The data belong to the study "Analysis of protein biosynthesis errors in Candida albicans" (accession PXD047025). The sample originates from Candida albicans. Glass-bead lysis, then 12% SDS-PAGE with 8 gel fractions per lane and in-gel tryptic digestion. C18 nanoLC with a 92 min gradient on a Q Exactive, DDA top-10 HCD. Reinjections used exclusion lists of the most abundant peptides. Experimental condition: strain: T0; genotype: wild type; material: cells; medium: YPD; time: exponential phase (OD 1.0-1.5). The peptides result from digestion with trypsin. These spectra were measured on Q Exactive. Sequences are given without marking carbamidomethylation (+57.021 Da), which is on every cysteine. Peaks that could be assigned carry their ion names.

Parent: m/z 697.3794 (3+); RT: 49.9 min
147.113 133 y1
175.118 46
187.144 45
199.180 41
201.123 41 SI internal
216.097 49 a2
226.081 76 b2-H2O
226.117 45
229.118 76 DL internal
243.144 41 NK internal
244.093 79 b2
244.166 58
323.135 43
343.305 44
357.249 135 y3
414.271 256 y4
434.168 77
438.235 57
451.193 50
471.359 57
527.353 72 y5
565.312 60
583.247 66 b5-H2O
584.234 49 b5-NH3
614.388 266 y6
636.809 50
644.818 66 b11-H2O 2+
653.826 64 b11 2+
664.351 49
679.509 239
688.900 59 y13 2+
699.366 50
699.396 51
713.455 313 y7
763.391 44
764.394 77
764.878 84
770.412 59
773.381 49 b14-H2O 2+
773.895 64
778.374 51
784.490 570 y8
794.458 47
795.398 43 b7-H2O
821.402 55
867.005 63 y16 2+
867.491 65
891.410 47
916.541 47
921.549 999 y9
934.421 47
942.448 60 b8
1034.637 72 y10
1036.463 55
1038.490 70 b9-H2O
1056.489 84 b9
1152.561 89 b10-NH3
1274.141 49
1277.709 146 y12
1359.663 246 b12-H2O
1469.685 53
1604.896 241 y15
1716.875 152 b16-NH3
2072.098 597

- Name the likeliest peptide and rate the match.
  - ENNKDLVENIHAVSIGPLK 99%

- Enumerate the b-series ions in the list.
  b2, b8, b9 and b11.

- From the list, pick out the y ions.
  y1, y3, y4, y5, y6, y7, y8, y9, y10, y12, y13, y15 and y16.

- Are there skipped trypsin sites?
  Number missed: 1, directly after K4.